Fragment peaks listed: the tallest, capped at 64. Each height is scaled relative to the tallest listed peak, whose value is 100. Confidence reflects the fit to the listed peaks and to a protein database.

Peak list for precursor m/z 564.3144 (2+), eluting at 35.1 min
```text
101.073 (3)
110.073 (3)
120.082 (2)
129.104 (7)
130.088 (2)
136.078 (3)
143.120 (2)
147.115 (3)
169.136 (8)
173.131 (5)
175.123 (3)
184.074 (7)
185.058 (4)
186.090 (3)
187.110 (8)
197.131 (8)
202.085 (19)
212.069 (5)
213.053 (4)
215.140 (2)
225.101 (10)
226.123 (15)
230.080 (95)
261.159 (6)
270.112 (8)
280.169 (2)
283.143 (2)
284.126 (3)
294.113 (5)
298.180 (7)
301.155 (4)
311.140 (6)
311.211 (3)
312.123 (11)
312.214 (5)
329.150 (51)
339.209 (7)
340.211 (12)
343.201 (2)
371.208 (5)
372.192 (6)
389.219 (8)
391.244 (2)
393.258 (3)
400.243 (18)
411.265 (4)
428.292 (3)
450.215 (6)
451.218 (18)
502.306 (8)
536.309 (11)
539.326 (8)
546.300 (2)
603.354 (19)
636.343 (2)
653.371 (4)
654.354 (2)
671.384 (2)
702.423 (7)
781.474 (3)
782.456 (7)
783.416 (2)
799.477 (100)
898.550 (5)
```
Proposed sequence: NDVPVTLQNK 99%
Modifications: none | Formula: C48H82N14O17 | Calculated monoisotopic mass: 1126.5982 Da | Mass error: +14.2 ppm | Explained intensity: 73% | Order taken from the database: N1-D2
Ion assignments: 101.07 [imm. Q], 129.10 [y1-H2O], 130.09 [y1-NH3], 147.12 [y1], 169.14 [internal VP-CO], 197.13 [internal VP], 202.09 [a2], 212.07 [b2-H2O], 213.05 [b2-NH3], 215.14 [internal TL], 230.08 [b2], 261.16 [y2], 280.17 [internal PVT-H2O], 298.18 [internal PVT], 301.16 [a3], 311.14 [b3-H2O], 312.12 [b3-NH3], 329.15 [b3], 343.20 [y6-NH3(2+)], 371.21 [y3-H2O], 372.19 [y3-NH3], 389.22 [y3], 400.24 [y7(2+)], 411.27 [internal PVTL], 502.31 [y4], 539.33 [internal PVTLQ], 603.35 [y5], 653.37 [internal PVTLQN], 702.42 [y6], 781.47 [y7-H2O], 782.46 [y7-NH3], 799.48 [y7], 898.55 [y8]

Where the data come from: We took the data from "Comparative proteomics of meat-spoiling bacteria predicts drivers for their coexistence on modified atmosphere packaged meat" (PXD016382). The protease here was trypsin. MS/MS on Q Exactive HF-X, fragmentation by HCD.